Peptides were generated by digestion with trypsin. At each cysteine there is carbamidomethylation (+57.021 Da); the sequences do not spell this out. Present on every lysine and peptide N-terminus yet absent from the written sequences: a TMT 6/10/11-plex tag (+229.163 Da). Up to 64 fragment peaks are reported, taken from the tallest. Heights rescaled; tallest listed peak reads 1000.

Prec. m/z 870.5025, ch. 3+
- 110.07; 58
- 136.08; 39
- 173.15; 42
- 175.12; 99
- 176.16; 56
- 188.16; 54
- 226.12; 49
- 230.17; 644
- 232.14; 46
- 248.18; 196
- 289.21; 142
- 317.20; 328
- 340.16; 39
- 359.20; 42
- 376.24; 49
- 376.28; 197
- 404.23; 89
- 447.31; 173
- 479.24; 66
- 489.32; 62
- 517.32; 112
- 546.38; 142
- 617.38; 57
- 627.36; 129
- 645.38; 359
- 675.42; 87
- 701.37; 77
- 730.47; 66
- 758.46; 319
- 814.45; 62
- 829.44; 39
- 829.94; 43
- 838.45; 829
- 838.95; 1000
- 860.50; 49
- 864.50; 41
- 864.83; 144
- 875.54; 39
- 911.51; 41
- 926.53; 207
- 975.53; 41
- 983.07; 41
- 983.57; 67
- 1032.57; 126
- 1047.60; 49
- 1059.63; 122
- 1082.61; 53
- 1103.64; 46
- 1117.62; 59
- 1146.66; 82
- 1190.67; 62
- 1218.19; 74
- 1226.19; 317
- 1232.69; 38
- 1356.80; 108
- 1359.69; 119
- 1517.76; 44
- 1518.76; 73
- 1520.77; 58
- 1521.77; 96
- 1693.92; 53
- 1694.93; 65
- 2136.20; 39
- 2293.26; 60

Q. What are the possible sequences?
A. SSLQLPQNRPISPSSIEVAK, secure

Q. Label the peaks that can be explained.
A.
y1 376.28
y2 447.31
y3 546.38
y4 675.42
y6 875.54
y8 1059.63
y9 1146.66
y11 1356.80
y15(2+) 926.53
y16(2+) 983.07
y18(2+) 1103.64
b1 317.20
b2 404.23
b3 517.32
b4 645.38
b5 758.46
b7 983.57
b9(2+) 627.36
b15(2+) 911.51
b17(2+) 1032.57
b19(2+) 1117.62
a1 289.21
a2 376.24
a3 489.32
a4 617.38
a5 730.47
precursor-H2O(3+) 864.50
precursor-NH3(3+) 864.83
internal-PQ 226.12
internal-PQN 340.16
tag ion 230.17

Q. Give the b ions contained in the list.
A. b1, b2, b3, b4, b5, b7, b9, b15, b17 and b19.